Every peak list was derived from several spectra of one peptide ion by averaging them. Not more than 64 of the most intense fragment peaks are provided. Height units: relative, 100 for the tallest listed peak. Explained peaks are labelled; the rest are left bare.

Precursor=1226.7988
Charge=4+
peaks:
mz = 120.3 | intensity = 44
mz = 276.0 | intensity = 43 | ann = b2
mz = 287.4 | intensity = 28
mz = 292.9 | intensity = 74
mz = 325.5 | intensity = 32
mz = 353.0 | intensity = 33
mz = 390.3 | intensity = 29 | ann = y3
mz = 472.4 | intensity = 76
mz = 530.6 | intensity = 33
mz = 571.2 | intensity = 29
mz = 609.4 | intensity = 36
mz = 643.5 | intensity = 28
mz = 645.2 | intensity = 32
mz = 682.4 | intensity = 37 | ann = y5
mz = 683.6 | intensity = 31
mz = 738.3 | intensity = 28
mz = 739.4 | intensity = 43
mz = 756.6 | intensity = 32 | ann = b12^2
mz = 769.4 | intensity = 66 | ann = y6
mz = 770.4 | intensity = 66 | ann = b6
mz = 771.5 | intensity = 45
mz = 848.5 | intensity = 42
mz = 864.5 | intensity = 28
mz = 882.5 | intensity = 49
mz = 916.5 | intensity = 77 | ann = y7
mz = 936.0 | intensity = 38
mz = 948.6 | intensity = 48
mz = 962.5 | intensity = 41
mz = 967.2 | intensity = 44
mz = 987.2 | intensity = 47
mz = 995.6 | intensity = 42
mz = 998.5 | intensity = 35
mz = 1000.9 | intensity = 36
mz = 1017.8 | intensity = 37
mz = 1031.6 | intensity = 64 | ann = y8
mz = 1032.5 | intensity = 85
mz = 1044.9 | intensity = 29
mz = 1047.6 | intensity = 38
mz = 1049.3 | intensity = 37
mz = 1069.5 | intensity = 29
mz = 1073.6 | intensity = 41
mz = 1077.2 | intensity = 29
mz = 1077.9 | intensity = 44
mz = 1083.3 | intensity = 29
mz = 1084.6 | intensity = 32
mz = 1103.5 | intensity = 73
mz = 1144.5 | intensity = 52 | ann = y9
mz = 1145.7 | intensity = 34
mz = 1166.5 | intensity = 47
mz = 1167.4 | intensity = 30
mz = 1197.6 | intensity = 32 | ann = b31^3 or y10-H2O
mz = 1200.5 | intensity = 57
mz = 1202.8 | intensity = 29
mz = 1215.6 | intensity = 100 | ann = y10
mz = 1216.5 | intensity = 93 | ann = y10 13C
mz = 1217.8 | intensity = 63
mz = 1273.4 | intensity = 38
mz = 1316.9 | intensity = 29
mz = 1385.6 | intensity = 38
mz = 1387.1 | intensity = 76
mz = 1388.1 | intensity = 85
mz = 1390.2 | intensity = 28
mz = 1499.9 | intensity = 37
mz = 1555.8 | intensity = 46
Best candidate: FQTTEYPTYKHDTSDYGFSYGAGLQFNPMENVALDFSYEQSR
Match confidence: 0.90
Modified residues: none | Chemical formula: C221H307N53O73S | Calculated monoisotopic mass: 4903.1660 Da | Explained intensity: 24% | Bonds covered: 10 of 41 | Protein match: Outer membrane protein X (ompX, P0A917) | Protein positions: 113-154 | Taxon: Escherichia coli | Residues whose order the peaks leave open: F1-Q2, T3-Y6, P7-D12, T13-V32, Y38-E39, Q40-R42

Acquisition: Organism(s): Escherichia coli. Fragmentation mode: HCD. Fragment masses are of low resolution, good to about 0.5 m/z.